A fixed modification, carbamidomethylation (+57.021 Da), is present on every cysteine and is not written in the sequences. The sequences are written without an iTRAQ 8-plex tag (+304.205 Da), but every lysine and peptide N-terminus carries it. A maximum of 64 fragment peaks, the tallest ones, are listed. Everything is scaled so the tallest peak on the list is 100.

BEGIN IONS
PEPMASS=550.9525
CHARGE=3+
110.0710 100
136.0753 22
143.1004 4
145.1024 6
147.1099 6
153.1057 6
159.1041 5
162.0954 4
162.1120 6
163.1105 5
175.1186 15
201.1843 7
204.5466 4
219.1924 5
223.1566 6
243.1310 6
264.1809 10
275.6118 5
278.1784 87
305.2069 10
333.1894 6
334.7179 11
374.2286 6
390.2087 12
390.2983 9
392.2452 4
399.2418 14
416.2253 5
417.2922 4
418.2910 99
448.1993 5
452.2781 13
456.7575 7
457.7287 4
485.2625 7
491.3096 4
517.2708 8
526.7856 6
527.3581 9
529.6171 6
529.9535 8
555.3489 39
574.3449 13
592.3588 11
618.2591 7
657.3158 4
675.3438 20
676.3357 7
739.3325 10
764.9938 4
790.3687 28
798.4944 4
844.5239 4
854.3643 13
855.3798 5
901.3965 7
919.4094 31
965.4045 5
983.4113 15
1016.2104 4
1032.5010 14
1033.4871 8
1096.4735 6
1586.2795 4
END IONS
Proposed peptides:
- LHLEDGTTM(ox)TGR	confident, 99%
Calculated mass: 1649.8350 Da | Intensity explained: 72% | Bond coverage: 8 of 11 | Neutral mass: 1649.836 Da
Identified fragments: 175.1186 (y1), 333.1894 (y3), 739.3325 (y7), 854.3643 (y8), 983.4113 (y9), 1096.4735 (y10), 418.2910 (b1), 555.3489 (b2), 278.1784 (b2++), 334.7179 (b3++), 399.2418 (b4++), 456.7575 (b5++), 485.2625 (b6++), 416.2253 (y4-CH4SO), 517.2708 (y5-CH4SO), 675.3438 (y7-CH4SO), 790.3687 (y8-CH4SO), 919.4094 (y9-CH4SO), 965.4045 (y9-H2O), 526.7856 (b7-H2O++), 390.2983 (a1), 527.3581 (a2), 529.6171 (precursor-CH4SO+++), 243.1310 (internal-LE), 110.0710 (imm(H)), 305.2069 (intact tag), 529.9535 (precursor-CH4SO+++ M+1), 676.3357 (y7-CH4SO M+1), 855.3798 (y8 M+1)

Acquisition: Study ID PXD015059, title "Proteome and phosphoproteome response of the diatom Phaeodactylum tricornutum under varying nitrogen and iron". Sample: Phaeodactylum tricornutum. The sample: material: cells; fraction: fraction 2. Note that the instrument was LTQ Orbitrap Velos.